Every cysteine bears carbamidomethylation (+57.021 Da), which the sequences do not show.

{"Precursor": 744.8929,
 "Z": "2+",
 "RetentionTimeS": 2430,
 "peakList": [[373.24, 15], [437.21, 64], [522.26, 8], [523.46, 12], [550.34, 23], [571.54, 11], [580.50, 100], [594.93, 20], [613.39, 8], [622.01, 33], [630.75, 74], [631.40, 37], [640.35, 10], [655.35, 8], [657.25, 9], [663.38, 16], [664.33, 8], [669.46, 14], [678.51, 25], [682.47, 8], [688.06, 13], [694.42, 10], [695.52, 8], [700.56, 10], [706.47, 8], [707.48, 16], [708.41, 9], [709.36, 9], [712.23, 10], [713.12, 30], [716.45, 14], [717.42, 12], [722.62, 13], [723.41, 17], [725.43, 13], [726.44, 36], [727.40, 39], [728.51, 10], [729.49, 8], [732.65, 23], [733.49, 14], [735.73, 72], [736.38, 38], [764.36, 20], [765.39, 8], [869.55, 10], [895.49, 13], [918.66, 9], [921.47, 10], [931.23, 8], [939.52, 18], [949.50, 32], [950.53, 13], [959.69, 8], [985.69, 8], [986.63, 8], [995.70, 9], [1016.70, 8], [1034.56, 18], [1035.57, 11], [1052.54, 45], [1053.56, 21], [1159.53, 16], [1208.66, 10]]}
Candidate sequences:
#1 LDTPLGQTLIRM(+15.99)D	0.99
Modified residues: oxidation on M12; Share of listed intensity explained: 51%; Backbone bonds with an ion: 9 of 12; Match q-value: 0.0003; Precursor neutral mass: 1487.771 Da; Peptide ends: one end was not made by the enzyme
Peak labels:
m/z 437.21: y3
m/z 522.26: b5-H2O
m/z 550.34: y4
m/z 580.50: y10++
m/z 630.75: y11++
m/z 663.38: y5
m/z 664.33: y5 isotope
m/z 678.51: b12++
m/z 707.48: b7-H2O
m/z 725.43: b7
m/z 735.73: parent-H2O++
m/z 764.36: y6
m/z 765.39: y6 isotope
m/z 921.47: b9-H2O
m/z 939.52: b9
m/z 949.50: y8
m/z 950.53: y8 isotope
m/z 1034.56: b10-H2O
m/z 1052.54: b10
m/z 1053.56: b10 isotope
m/z 1159.53: y10
m/z 1208.66: b11

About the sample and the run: Recorded for this sample: run type: standard; material: synthetic tryptic peptide pool. How were the spectra acquired? On Orbitrap Fusion ETD, using CID. Fragment m/z values are accurate only to about 0.5. These are synthetic peptides, not a digest.